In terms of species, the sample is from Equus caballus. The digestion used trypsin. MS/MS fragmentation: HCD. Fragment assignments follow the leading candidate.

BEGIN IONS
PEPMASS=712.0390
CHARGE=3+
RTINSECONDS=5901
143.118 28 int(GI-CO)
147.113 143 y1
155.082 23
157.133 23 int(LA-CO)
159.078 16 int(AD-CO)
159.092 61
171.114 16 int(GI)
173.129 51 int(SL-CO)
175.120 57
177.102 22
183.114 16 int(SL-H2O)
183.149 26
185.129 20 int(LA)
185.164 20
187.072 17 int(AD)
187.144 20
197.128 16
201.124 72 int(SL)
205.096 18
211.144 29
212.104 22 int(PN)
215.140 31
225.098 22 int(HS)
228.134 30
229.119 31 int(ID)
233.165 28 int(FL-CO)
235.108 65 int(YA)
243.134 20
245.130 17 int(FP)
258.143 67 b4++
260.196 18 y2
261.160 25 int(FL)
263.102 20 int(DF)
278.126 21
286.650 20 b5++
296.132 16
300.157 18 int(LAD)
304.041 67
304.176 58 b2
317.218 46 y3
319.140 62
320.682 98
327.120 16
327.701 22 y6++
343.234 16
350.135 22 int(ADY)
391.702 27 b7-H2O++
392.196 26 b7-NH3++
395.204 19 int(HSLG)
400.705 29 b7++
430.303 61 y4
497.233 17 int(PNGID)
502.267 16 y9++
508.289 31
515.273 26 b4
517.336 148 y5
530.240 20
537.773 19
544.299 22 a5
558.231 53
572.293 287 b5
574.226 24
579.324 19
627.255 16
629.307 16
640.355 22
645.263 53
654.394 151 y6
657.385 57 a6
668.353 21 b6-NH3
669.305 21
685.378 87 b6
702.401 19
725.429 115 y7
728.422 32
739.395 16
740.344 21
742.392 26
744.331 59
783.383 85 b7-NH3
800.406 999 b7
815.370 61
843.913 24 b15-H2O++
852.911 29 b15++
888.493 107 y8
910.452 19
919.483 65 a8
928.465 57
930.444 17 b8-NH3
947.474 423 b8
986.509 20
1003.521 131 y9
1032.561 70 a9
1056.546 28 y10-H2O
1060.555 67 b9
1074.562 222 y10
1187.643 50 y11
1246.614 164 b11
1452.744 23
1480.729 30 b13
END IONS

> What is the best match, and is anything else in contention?
RFPNGIDFLADYAHSLGLK
Probability: 99%

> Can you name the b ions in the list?
b2, b4, b5, b6, b7, b8, b9, b11, b13 and b15.

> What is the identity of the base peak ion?
The peak at m/z 800.406 comes from b7, that is, the first 7 residues (RFPNGID), charge 1+.

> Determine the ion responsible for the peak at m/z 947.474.
m/z 947.474 is due to b8, that is, the first 8 residues (RFPNGIDF), charge 1+.

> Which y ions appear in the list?
y1, y2, y3, y4, y5, y6, y7, y8, y9, y10 and y11.